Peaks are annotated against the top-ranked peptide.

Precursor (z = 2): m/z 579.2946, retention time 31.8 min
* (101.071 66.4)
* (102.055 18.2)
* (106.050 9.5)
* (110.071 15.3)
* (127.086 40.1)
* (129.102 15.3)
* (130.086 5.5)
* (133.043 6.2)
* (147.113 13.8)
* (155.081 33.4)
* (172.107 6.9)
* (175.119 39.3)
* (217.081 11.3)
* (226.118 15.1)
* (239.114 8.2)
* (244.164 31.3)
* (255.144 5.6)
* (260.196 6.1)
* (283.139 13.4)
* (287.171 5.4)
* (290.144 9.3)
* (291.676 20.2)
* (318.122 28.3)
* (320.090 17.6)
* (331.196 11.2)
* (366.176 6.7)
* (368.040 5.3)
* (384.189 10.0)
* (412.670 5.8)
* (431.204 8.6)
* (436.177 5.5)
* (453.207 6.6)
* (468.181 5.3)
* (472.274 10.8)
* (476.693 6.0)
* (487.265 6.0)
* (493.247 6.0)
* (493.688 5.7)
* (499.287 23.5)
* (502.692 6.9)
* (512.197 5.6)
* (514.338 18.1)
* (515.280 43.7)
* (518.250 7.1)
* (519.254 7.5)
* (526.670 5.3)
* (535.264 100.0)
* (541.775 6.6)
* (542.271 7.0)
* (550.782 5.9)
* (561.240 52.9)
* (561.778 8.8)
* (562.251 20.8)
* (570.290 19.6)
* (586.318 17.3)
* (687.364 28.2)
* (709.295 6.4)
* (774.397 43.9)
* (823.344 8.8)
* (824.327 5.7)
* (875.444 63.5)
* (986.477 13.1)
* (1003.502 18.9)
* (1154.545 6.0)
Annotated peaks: 101.071 immonium Q | 127.086 a2+ | 129.102 y1-H2O+ | 130.086 y1-NH3+ | 147.113 y1+ | 155.081 b2+ | 244.164 y2+ | 255.144 a3+ | 283.139 b3+ | 331.196 y3+ | 366.176 b4-H2O+ | 384.189 b4+ | 453.207 b5-H2O+ | 493.247 y10-H2O++ | 499.287 y5+ | 541.775 y11-H2O++ | 542.271 y11-NH3++ | 550.782 y11++ | 570.290 p-H2O++ | 586.318 y6+ | 687.364 y7+ | 774.397 y8+ | 875.444 y9+ | 986.477 y10-NH3+ | 1003.502 y10+
Proposed peptide: GPQTSTSPASPK
How sure: 99%
Alternatives: none found
Modifications: none; Calculated monoisotopic mass: 1156.5724 Da; Error: +1.9 ppm; Share of listed intensity explained: 47%; Bond coverage: 10 of 11; Source protein: Mucin-16 (MUC16, Q8WXI7); Organism: Homo sapiens; Precursor neutral mass: 1156.575 Da

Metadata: The sample was sourced from Homo sapiens. The sample: material: primary fallopian tube epithelial cells. The protease here was trypsin. The peptide ions were fragmented by HCD.